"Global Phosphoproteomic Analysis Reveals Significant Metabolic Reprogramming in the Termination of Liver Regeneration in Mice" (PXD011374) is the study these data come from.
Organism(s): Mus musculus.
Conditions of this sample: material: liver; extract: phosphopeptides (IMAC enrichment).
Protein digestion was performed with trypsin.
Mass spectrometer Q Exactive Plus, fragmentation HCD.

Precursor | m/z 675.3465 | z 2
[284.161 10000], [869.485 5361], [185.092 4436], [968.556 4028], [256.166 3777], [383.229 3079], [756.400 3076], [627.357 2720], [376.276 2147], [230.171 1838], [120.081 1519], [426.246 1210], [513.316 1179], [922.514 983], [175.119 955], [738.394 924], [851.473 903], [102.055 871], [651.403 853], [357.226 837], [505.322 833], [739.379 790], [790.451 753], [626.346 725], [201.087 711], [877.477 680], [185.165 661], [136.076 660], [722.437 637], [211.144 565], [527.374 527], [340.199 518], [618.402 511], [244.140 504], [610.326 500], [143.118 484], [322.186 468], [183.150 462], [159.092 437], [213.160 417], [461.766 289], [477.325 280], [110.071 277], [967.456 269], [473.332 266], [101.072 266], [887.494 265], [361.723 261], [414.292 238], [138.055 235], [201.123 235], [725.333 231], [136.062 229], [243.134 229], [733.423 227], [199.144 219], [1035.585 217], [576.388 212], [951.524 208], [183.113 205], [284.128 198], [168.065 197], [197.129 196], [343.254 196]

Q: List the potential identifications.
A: [Acetyl]-AAVVLENGVLS[Phospho]R [0.99]

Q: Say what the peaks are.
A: 102.055 -> imm. E; 175.119 -> y_1+; 185.092 -> b_2+; 185.165 -> internal VL-CO; 199.144 -> internal VV; 213.160 -> internal VL; 243.134 -> internal LE; 244.140 -> y_2-H3PO4+; 256.166 -> a_3+; 284.161 -> b_3+; 357.226 -> y_3-H3PO4+; 383.229 -> b_4+; 513.316 -> y_5-H3PO4+; 627.357 -> y_6-H3PO4+; 725.333 -> y_6+; 756.400 -> y_7-H3PO4+; 869.485 -> y_8-H3PO4+; 877.477 -> b_9-H2O+; 967.456 -> y_8+; 968.556 -> y_9-H3PO4+

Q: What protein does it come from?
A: Phenylalanine-4-hydroxylase (Pah, P16331), residues 2 to 13.

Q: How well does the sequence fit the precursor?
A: From the calculated m/z, 675.3449, an error of +2.4 ppm follows.

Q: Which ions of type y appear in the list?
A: y1, y6 and y8.